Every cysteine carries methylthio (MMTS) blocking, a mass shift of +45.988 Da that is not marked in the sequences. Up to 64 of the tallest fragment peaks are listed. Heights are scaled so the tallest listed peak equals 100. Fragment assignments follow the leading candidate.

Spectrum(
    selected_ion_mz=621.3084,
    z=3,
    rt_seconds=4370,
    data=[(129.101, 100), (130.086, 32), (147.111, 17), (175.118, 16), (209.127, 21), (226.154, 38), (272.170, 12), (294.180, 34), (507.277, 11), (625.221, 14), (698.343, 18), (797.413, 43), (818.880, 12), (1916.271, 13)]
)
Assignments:
- 147.111: y1 +K
- 294.180: y2 +F
- 698.343: y5 +EQF
- 797.413: y6 +V
- 818.880: y14^2
- 226.154: b2 +KP
- 129.101: y1-H2O
- 130.086: y1-NH3
- 209.127: b2-NH3
Potential peptides:
1. KPHGEADDSKVEQFFK (90%)
Modified residues: none
Intensity explained: 83%
Bond coverage: 5 of 15
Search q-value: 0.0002
Protein match: Glucose-6-phosphate 1-dehydrogenase (ZWF1, P11412)
Position in protein: 71-86
Taxon: Saccharomyces cerevisiae
Precursor neutral mass: 1860.903 Da
Order not fixed by the main ion series: K1-P2, H3-K10, E12-F14

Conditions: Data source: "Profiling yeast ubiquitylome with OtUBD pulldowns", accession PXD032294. Derived from Saccharomyces cerevisiae. Yeast grown in YPD to mid-log phase and lysed by cryogrinding with NEM. Lysate was native or urea-denatured, then pulled down with OtUBD or control resin and eluted with glycine pH 2.5. Proteins were MMTS-alkylated, trypsin-digested and analysed by LC-MS/MS on a Q Exactive. Proteolysis was carried out with trypsin. Recorded on Q Exactive.